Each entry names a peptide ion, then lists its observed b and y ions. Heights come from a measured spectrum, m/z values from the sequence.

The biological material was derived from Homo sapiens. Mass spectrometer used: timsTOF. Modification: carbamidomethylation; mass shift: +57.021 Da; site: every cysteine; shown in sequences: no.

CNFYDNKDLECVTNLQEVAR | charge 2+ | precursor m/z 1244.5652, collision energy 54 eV
715.410, 100 [y6]
930.500, 60 [y8]
814.282, 51 [b6]
275.081, 48 [b2]
246.156, 43 [y2]
1189.599, 42 [y10]
1546.753, 31 [y13]
474.267, 28 [y4]
1029.569, 25 [y9]
1318.642, 9 [y11]

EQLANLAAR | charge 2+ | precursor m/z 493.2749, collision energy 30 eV
615.357, 100 [y6]
544.320, 93 [y5]
728.441, 61 [y7]
556.273, 42 [b5]
246.156, 25 [y2]
371.193, 22 [b3]
669.357, 18 [b6]
856.500, 18 [y8]
442.230, 14 [b4]
258.108, 12 [b2]

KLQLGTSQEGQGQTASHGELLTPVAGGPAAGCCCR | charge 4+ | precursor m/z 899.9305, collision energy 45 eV
783.269, 100 [y6]
969.469, 73 [b19 2+]
1323.678, 66 [b27 2+]
854.307, 60 [y7]
1082.553, 59 [b21 2+]
1133.077, 58 [b22 2+]
712.232, 54 [y5]
568.723, 52 [y11 2+]
666.784, 46 [y13 2+]
951.359, 46 [y8]
1026.011, 43 [b20 2+]
728.430, 41 [b7]
1065.402, 41 [y10]
1008.381, 35 [y9]
483.329, 30 [b4]
1332.561, 30 [y13]
540.350, 19 [b5]
1136.439, 17 [y11]

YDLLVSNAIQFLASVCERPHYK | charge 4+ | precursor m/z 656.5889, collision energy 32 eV
680.346, 100 [y11 2+]
310.176, 78 [y2]
588.285, 63 [y9 2+]
817.909, 52 [y13 2+]
700.389, 47 [y5]
392.182, 44 [b3]
623.803, 44 [y10 2+]
966.991, 44 [y16 2+]
874.451, 41 [y14 2+]
753.880, 41 [y12 2+]
876.446, 37 [b8]
604.334, 36 [b5]
279.098, 35 [b2]
1010.507, 34 [y17 2+]
909.970, 32 [y15 2+]
544.288, 29 [y4]
505.266, 27 [b4]
829.432, 26 [y6]
989.530, 24 [b9]
989.462, 22 [y7]
1246.600, 21 [y10]
1175.563, 15 [y9]
1088.531, 12 [y8]
691.366, 11 [b6]
805.409, 4 [b7]

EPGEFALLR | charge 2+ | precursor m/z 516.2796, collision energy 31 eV
401.287, 100 [y3]
619.393, 82 [y5]
472.324, 76 [y4]
805.457, 39 [y7]
288.203, 30 [y2]
902.509, 24 [y8]
748.435, 13 [y6]
284.124, 7 [b3]

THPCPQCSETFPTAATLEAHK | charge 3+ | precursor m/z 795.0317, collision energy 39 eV
519.783, 100 [y10 2+]
941.505, 89 [y9]
1072.991, 81 [y19 2+]
597.336, 77 [y5]
721.309, 57 [b6]
1038.558, 55 [y10]
769.420, 49 [y7]

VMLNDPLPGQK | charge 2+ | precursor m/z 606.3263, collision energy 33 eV
429.246, 100 [y4]
542.330, 86 [y5]
868.452, 85 [y8]
981.536, 77 [y9]
639.382, 75 [y6]
754.409, 59 [y7]
670.323, 45 [b6]
880.460, 43 [b8]

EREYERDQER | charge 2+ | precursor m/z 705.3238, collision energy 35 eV
1124.497, 100 [y8]
432.220, 87 [y3]
707.299, 83 [b5]
578.257, 78 [b4]
703.348, 70 [y5]
415.194, 49 [b3]
978.428, 49 [b7]
995.454, 46 [y7]
547.247, 37 [y4]

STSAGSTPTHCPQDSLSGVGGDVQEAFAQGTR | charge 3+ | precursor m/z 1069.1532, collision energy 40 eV
347.156, 100 [b4]
846.421, 65 [y17 2+]
1335.629, 56 [y13]
679.352, 50 [y6]
1221.586, 50 [y11]
668.318, 30 [y13 2+]

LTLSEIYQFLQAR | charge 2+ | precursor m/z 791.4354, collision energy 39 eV
762.426, 100 [y6]
634.367, 99 [y5]
374.215, 72 [y3]
1038.573, 59 [y8]
925.489, 45 [y7]
1208.656, 42 [b10]
1095.572, 33 [b9]
487.299, 30 [y4]
1167.616, 22 [y9]